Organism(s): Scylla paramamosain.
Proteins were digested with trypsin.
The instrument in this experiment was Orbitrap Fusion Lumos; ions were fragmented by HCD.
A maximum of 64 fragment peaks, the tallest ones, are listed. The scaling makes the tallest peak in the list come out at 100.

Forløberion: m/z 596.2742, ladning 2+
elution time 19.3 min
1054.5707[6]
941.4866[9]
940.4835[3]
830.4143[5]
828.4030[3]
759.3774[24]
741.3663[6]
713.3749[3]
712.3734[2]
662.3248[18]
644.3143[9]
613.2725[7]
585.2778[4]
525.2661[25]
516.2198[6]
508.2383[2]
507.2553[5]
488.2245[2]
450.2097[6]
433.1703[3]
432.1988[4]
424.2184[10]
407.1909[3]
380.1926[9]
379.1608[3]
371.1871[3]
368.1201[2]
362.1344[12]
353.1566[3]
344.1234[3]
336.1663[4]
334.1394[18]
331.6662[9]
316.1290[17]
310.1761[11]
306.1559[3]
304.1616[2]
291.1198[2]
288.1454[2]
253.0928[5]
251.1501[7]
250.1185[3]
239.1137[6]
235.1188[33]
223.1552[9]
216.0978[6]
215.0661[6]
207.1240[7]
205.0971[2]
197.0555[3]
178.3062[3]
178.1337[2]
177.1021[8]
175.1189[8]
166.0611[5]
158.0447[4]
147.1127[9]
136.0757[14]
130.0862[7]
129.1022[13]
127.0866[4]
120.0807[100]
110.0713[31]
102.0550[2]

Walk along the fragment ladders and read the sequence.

Taking the precursor at m/z 596.2742 with its charge of 2+, we get a neutral mass of 1190.534 Da.

y ladder from the C-terminus, baseline water + proton = 19.018:
y1 147.1127: +128.0949 = K
y2 310.1761: +163.0634 = Y
y3 424.2184: +114.0423 = N
y4 525.2661: +101.0477 = T
y5 662.3248: +137.0587 = H
y6 759.3774: +97.0526 = P
y7 830.4143: +71.0369 = A
Intact peptide (MH+) less the final y ion: 361.13 = unidentified residues

b ladder, read from the N-terminal end, beginning with a proton (1.007):
b1 158.0447: +157.0374 = E with the terminal +27.99
b2 215.0661: +57.0214 = G
b3 362.1344: +147.0683 = F
b4 433.1703: +71.0359 = A

The spectrum matches [+27.9949]-EGFAPHTNYK, whose calculated mass is 1190.536 Da.

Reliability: 0.90
Marked peaks: imm(E) (102.0550), imm(H) (110.0713), imm(F) (120.0807), y1-H2O (129.1022), y1-NH3 (130.0862), imm(Y) (136.0757), y1 (147.1127), b1 (158.0447), internal GF-CO (177.1021), b2-H2O (197.0555), internal GF (205.0971), internal PH-CO (207.1240), b2 (215.0661), internal TN (216.0978), internal PH (235.1188), internal HT (239.1137), internal APH (306.1559), y2 (310.1761), y5^2 (331.6662), internal PHT (336.1663), b3-H2O (344.1234), internal HTN (353.1566), b3 (362.1344), y6-H2O^2 (371.1871), internal TNY (379.1608), y6^2 (380.1926), y3-NH3 (407.1909), y3 (424.2184), b4 (433.1703), internal PHTN (450.2097), y4-H2O (507.2553), y4-NH3 (508.2383), internal HTNY (516.2198), y4 (525.2661), internal PHTNY (613.2725), y5-H2O (644.3143), y5 (662.3248), y6-H2O (741.3663), y6 (759.3774), y7 (830.4143)